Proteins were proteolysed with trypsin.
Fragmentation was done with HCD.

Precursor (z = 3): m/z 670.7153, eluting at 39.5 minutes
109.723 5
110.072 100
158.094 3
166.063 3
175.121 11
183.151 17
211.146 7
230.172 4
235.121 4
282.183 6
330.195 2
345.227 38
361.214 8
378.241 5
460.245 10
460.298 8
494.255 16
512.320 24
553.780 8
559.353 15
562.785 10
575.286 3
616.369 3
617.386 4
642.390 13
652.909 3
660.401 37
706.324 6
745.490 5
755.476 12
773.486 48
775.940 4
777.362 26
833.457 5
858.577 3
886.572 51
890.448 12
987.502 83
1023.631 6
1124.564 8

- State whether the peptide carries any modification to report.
  Yes. Present: a TMT 6/10/11-plex tag on the N-terminus.

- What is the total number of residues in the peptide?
  The peptide has 16 residues.

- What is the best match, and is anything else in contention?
  (tmt)-MVVTLIHPIAMDDGLR (99%)

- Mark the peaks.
  Imm-H at 110.07 | y_9 at 987.50 | b_6 at 886.57 | b_5 at 773.49 | y_3 at 345.23 | b_4 at 660.40 | y_7 at 777.36 | b_7++ at 512.32 | internal PI-CO at 183.15 | y_9++ at 494.26 | b_3 at 559.35 | b_4-H2O at 642.39 | b_5-H2O at 755.48 | y_8 at 890.45 | y_1 at 175.12 | y_10++ at 562.79 | y_10-H2O++ at 553.78 | b_1 at 361.21 | y_10 at 1124.56 | internal PI at 211.15 | y_6 at 706.32 | internal PIA at 282.18 | b_7 at 1023.63 | a_5 at 745.49 | b_13++ at 833.46 | b_9++ at 617.39 | internal HP at 235.12 | b_12++ at 775.94 | whole tag at 230.17 | a_6 at 858.58 | y_1-NH3 at 158.09 | y_5 at 575.29 | b_10++ at 652.91